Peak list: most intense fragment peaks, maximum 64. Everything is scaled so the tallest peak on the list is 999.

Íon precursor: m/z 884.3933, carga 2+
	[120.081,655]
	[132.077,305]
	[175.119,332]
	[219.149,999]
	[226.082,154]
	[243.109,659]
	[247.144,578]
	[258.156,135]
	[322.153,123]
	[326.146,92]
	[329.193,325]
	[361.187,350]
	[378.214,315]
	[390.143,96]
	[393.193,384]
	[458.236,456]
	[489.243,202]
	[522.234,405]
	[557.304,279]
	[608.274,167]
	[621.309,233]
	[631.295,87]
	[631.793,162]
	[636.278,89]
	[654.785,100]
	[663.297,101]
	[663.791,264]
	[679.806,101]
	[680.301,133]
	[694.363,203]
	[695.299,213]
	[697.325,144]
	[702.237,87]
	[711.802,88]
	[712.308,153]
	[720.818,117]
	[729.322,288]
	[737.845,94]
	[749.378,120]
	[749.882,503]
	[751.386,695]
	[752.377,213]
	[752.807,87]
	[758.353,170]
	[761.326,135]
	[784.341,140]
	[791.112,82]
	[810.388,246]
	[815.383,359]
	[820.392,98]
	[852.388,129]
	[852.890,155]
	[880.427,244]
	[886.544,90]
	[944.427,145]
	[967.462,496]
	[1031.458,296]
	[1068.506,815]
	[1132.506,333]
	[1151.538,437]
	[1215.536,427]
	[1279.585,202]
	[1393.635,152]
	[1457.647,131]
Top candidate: FVNQM[Oxidation]TSEGHVEAM[Oxidation]R - 0.99
Modifications: oxidation on M5 and oxidation on M14 | Theoretical neutral mass: 1766.7716 Da | Mass error: +0.3 ppm | Backbone bonds with an ion: 13 of 14 | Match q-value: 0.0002 | Source protein: Xaa-Pro dipeptidase (PTSG_03173, F2U4F7) | Species: Salpingoeca rosetta | Observed mass: 1766.772 Da
Explained peaks: 219.15 [a2+] | 1068.51 [y10-CH4SO+] | 751.39 [y7-CH4SO+] | 120.08 [immonium F] | 247.14 [b2+] | 967.46 [y9-CH4SO+] | 458.24 [y4-CH4SO+] | 1215.54 [y11-CH4SO+] | 522.23 [y4+] | 393.19 [y3+] | 815.38 [y7+] | 361.19 [b3+] | 1132.51 [y10+] | 175.12 [y1+] | 329.19 [y3-CH4SO+] | 1031.46 [y9+] | 729.32 [y13-CH4SO++] | 557.30 [y5-CH4SO+] | 880.43 [y8-CH4SO+] | 621.31 [y5+] | 695.30 [y12-H2O++] | 694.36 [y6-CH4SO+] | 489.24 [b4+] | 758.35 [y6+] | 852.89 [parent-CH4SO++ iso1] | 944.43 [y8+] | 761.33 [y13++] | 258.16 [y2-CH4SO+] | 1457.65 [y13-CH4SO+] | 852.39 [parent-CH4SO++] | 322.15 [y2+] | 390.14 [int NQM[Oxidation]] | 636.28 [b5+] | 752.81 [y13-NH3++]

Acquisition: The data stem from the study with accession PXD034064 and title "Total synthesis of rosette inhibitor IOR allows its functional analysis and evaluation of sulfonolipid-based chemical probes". Protease for the digest: trypsin.